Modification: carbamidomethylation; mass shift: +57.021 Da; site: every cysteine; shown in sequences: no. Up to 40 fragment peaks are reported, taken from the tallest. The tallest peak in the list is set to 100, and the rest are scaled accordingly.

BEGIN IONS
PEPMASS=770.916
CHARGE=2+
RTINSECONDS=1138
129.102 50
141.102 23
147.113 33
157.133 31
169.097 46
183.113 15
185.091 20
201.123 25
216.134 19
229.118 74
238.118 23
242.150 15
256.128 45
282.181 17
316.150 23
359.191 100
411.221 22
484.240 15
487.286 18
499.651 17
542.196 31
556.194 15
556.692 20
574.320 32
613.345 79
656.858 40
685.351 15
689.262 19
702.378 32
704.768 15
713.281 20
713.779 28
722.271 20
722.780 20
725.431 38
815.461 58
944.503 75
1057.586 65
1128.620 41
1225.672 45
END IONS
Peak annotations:
147.11 → y(1) +K
359.19 → y(3) +PD
487.29 → y(4) +K
574.32 → y(5) +S
702.38 → y(6) +Q
815.46 → y(7) +L
944.50 → y(8) +E
1057.59 → y(9) +L
1128.62 → y(10) +A
1225.67 → y(11) +P
613.35 → y(11)++
656.86 → y(12)++ +S
229.12 → b(2) +LD
316.15 → b(3) +S
484.24 → b(5) +PA
129.10 → y(1)-H2O
685.35 → y(6)-NH3
201.12 → a(2)
141.10 → int. PA-CO
169.10 → int. PA
185.09 → int. SP
216.13 → int. SK
238.12 → int. SPA-H2O
242.15 → int. LQ
256.13 → int. SPA
282.18 → int. PAL
411.22 → int. PALE
Peptide call: LDSPALELQSKPDK
Assignment confidence: 99%
Alternatives: none
Modifications: none
Organism: Saccharomyces cerevisiae
Neutral mass: 1539.817 Da
Stretches of unproven order: L1-D2, P12-D13

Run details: The origin of the sample is Saccharomyces cerevisiae. The study asks whether Plasmodium falciparum NEDD8 is a functional NEDD8 that conjugates to cullins. HA-tagged PfNEDD8 or yeast Rub1 was expressed in a Saccharomyces cerevisiae rub1 deletion strain, and anti-HA immunoprecipitates were analysed by mass spectrometry in three independent experiments. Immunoprecipitates from the wild type strain served as the negative control. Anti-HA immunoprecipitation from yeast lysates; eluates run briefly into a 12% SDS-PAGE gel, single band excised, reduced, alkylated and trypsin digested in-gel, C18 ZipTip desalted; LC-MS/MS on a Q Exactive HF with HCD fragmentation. enzyme=trypsin. Acquisition: HCD on Q Exactive HF.